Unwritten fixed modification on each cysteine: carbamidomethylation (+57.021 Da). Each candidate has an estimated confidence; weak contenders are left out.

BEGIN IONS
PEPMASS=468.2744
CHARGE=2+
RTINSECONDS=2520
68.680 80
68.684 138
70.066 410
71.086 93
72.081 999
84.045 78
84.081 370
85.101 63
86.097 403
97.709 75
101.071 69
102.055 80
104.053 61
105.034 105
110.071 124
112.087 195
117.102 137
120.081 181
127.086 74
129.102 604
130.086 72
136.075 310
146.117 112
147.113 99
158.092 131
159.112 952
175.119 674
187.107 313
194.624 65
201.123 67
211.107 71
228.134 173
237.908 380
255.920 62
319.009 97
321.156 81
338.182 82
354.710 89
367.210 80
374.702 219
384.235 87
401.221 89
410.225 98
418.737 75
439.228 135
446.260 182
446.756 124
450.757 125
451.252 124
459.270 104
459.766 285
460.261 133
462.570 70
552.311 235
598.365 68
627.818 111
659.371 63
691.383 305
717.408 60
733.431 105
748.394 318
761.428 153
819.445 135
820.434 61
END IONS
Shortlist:
1. VQRLTYR	high
Chemical formula: C41H70N14O11
Intensity explained: 45%
Backbone bonds with an ion: 6 of 6
Measured neutral mass: 934.534 Da
Order not shown by the fragments: none
Peak assignments:
72.08 imm V
84.05 imm Q-NH3
86.10 imm L/I
101.07 imm Q
112.09 imm R-NH3
136.08 imm Y
158.09 y1-NH3+
175.12 y1+
211.11 b2-NH3+
228.13 b2+
321.16 y2-NH3+
338.18 y2+
354.71 y5++
367.21 b3-NH3+
384.24 b3+
410.23 y6-NH3++
418.74 y6++
439.23 y3+
459.27 p-H2O++
459.77 p-NH3++
552.31 y4+
598.37 b5+
691.38 y5-NH3+
733.43 a6+
761.43 b6+
819.45 y6-NH3+

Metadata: Species in the dataset: Homo sapiens and Mus musculus. For digestion, trypsin was used. What were the spectra measured on? Q Exactive.